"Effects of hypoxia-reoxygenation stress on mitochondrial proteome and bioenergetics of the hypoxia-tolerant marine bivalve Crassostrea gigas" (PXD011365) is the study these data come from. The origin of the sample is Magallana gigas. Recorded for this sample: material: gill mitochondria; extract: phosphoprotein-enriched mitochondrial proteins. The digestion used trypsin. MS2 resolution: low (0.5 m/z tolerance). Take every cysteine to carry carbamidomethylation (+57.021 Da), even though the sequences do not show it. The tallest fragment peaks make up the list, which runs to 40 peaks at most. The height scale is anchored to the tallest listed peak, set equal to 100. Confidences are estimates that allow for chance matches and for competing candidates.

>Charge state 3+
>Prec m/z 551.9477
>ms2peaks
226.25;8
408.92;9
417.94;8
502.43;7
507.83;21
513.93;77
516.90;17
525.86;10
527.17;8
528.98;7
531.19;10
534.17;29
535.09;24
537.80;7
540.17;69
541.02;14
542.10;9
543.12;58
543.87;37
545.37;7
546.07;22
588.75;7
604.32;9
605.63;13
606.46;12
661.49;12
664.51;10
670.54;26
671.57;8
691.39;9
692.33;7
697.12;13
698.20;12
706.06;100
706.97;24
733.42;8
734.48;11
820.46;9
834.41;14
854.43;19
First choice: DKAETFKTEELQSK (prob. 0.99)
Modified residues: none | Calculated mass: 1652.8257 Da | Bonds covered: 8 of 13 | Precursor neutral mass: 1652.821 Da | Stretches of unproven order: F6-K7, E10-K14
Fragment annotation: b_2-H2O = 226.25, y_7-H2O^2+ = 408.92, y_7^2+ = 417.94, y_13^3+ = 513.93, b_9-H2O^2+ = 516.90, b_9^2+ = 525.86, b_5-H2O = 527.17, b_5 = 545.37, p-H2O^3+ = 546.07, y_5 = 604.32, y_10^2+ = 605.63, y_11-H2O^2+ = 661.49, y_11^2+ = 670.54, y_12^2+ = 706.06, y_6 = 733.42, b_7 = 820.46, y_7 = 834.41